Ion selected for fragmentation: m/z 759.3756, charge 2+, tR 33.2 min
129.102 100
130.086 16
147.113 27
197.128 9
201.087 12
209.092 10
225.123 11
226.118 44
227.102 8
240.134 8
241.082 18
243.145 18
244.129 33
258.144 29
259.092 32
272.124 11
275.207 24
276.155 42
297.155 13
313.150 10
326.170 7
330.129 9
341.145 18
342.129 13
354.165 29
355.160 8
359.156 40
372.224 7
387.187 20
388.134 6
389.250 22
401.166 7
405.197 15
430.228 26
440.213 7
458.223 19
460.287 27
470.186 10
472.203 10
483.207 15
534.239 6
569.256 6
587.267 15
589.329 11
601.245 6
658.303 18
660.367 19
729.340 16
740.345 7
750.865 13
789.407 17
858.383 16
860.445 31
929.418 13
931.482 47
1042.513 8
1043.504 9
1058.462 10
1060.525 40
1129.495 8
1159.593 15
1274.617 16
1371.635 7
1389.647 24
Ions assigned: [(129.102, "y1-H2O"), (130.086, "y1-NH3"), (147.113, "y1"), (201.087, "int(Q[+0.9840]A)"), (226.118, "b2-H2O"), (227.102, "b2-NH3"), (243.145, "int(NK)"), (244.129, "b2"), (272.124, "int(Q[+0.9840]AA)"), (275.207, "y2"), (330.129, "int(DDV)"), (341.145, "b3-H2O"), (342.129, "b3-NH3"), (359.156, "b3"), (372.224, "y3-NH3"), (389.250, "y3"), (401.166, "int(Q[+0.9840]AAE)"), (430.228, "a4"), (440.213, "b4-H2O"), (458.223, "b4"), (460.287, "y4"), (569.256, "b5-H2O"), (587.267, "b5"), (589.329, "y5"), (658.303, "b6"), (660.367, "y6"), (729.340, "b7"), (750.865, "precursor-NH3^2"), (789.407, "y7"), (858.383, "b8"), (860.445, "y8"), (929.418, "b9"), (931.482, "y9"), (1042.513, "y10-H2O"), (1043.504, "y10-NH3"), (1058.462, "b10"), (1060.525, "y10"), (1129.495, "b11"), (1159.593, "y11"), (1274.617, "y12"), (1371.635, "b13"), (1389.647, "y13")]
Match: KDDVQ[+0.9840]AAEAEANKK
Conf.: 99%
Modified residues: deamidation on Q5
Precursor mass error: -0.2 ppm
Bonds covered: 13 of 13

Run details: Origin (species): Homo sapiens. Experimental condition: clinical group: histologically normal; time: fetal; material: brain; extract: basic reversed-phase peptide fractionation; method: basic reversed-phase fractionation, LTQ Orbitrap Elite; fraction: 21. Enzymatic digestion was performed using trypsin. Precursors were fragmented using HCD.